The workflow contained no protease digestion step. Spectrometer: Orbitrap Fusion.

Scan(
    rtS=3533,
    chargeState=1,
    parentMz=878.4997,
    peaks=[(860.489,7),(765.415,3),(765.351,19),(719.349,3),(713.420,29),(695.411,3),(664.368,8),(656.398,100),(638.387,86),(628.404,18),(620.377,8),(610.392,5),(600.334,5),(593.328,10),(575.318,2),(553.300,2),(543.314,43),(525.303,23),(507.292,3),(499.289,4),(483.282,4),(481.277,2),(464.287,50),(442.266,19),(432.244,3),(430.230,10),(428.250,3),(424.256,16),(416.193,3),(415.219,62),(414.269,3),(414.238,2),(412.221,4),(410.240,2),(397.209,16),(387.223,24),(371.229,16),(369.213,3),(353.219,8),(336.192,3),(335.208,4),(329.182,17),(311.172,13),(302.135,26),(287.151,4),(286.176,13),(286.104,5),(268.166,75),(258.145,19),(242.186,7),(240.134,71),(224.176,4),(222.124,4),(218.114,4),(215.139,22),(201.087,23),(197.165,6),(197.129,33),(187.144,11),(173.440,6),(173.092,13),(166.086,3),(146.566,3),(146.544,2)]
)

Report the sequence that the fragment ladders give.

Since the precursor at m/z 878.4997 has charge 1+, its neutral mass is 877.492 Da.

The y series goes from the C-terminus, and its starting value is water plus a proton (19.018):
y1 166.086: +147.068 = F
y3 336.192: +170.106 = tentatively A + V, or G + L/I, order unknown
y4 464.287: +128.095 = K
y5 593.328: +129.041 = E
y6 664.368: +71.040 = A
y7 765.415: +101.047 = T
Last y -> MH+ (whole peptide): 113.08 = L/I

b ions read from the N-terminal end; the starting point is a proton (1.007):
b2 215.139: +214.132 = tentatively L/I + T, order unknown
b3 286.176: +71.037 = A
b4 415.219: +129.043 = E
b5 543.314: +128.095 = K
b6 656.398: +113.084 = L/I
b7 713.420: +57.022 = G
The gap from the last b ion to the whole peptide (MH+, less water) is 147.07, which corresponds to F

The matched sequence, LTAEKLGF, has a theoretical mass of 877.491 Da. The steps do not tell L from I, so the letters chosen there are not shown by the ladders.

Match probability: 0.99
Assigned peaks: [(166.086, "y1"), (173.092, "internal TA"), (187.144, "a2"), (201.087, "internal AE"), (215.139, "b2"), (240.134, "internal EK-H2O"), (242.186, "internal KL"), (258.145, "internal EK"), (286.176, "b3"), (302.135, "internal TAE"), (311.172, "internal AEK-H2O"), (329.182, "internal AEK"), (336.192, "y3"), (353.219, "internal EKL-H2O"), (371.229, "internal EKL"), (387.223, "a4"), (397.209, "b4-H2O"), (415.219, "b4"), (428.250, "internal EKLG"), (430.230, "internal TAEK"), (442.266, "internal AEKL"), (464.287, "y4"), (525.303, "b5-H2O"), (543.314, "b5"), (575.318, "y5-H2O"), (593.328, "y5"), (628.404, "a6"), (638.387, "b6-H2O"), (656.398, "b6"), (664.368, "y6"), (695.411, "b7-H2O"), (713.420, "b7"), (765.415, "y7"), (860.489, "prec-H2O")]